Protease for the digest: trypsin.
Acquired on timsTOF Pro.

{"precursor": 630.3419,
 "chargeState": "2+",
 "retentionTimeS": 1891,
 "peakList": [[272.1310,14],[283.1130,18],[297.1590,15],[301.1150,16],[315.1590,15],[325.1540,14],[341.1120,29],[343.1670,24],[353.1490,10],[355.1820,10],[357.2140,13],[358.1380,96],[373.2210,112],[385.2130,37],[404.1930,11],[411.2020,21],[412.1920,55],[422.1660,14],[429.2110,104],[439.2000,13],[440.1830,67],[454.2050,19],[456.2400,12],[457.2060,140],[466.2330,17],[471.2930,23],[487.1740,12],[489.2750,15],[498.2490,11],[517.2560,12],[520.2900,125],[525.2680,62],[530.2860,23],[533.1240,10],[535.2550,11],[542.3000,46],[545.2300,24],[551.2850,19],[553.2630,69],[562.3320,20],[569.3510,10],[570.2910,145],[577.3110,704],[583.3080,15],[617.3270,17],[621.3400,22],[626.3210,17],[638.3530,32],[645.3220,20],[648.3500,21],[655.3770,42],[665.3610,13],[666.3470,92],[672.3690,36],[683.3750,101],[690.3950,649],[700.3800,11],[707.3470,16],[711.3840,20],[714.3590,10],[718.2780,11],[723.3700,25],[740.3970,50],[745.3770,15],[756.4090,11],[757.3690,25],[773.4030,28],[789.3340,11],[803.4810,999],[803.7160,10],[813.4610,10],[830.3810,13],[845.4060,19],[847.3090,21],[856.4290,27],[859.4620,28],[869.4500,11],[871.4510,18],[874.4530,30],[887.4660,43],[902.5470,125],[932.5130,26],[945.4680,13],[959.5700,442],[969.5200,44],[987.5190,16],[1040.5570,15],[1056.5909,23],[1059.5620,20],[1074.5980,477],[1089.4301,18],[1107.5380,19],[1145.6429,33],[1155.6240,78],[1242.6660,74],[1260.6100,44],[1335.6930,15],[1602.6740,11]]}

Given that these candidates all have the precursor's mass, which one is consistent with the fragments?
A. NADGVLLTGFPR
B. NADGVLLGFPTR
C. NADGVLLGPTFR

Choice B (NADGVLLGFPTR). The number of matched b and y ions is 12 for A, 16 for B and 14 for C.

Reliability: confident, 99%
Ion assignments: b3+ = 301.12, b4-NH3+ = 341.11, b4+ = 358.14, y3+ = 373.22, int DGVL = 385.21, a5+ = 429.21, b5-H2O+ = 439.20, b5-NH3+ = 440.18, b5+ = 457.21, y4+ = 520.29, b6-NH3+ = 553.26, b6+ = 570.29, y5+ = 577.31, p-H2O++ = 621.34, a7+ = 655.38, b7-H2O+ = 665.36, b7-NH3+ = 666.35, b7+ = 683.38, y6+ = 690.40, b8-NH3+ = 723.37, b8+ = 740.40, y7+ = 803.48, b9-H2O+ = 869.45, b9+ = 887.47, y8+ = 902.55, y9+ = 959.57, y10-H2O+ = 1056.59, y10+ = 1074.60, y11+ = 1145.64